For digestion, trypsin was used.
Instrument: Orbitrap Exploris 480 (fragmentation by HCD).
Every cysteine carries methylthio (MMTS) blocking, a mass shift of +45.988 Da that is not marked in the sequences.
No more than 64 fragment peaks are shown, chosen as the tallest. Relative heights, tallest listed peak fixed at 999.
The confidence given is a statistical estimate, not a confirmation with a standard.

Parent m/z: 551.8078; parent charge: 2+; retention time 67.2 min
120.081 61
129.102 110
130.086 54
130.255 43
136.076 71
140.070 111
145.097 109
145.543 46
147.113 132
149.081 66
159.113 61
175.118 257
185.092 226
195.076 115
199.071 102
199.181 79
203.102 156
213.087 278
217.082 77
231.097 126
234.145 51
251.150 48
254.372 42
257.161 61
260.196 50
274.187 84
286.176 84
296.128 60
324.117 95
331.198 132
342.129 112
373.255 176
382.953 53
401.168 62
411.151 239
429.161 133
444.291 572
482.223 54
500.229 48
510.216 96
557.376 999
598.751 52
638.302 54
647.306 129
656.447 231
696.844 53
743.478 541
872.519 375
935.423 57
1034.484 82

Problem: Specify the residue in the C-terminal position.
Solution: Arginine, symbol R.

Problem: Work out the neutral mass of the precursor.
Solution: Using (m/z − 1.00728) × 2, the mass is 1101.601 Da.

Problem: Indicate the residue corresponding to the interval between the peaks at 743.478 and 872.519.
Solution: The gap equals 129.041 and corresponds to glutamate (E), which has a residue mass of 129.043.

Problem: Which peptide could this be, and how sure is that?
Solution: ETESVLAVVR (very strong)

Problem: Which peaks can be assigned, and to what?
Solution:
175.118	y1 +R
274.187	y2 +V
373.255	y3 +V
444.291	y4 +A
557.376	y5 +L
656.447	y6 +V
743.478	y7 +S
872.519	y8 +E
231.097	b2 +ET
257.161	y2-NH3
213.087	b2-H2O
342.129	b3-H2O
429.161	b4-H2O
203.102	a2
199.071	internal ES-H2O
217.082	internal ES

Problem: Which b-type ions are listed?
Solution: b2.

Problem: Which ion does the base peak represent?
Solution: m/z 557.376 is identified as y5, representing the last 5 residues (LAVVR), charge 1+.

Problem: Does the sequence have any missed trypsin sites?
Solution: No, none.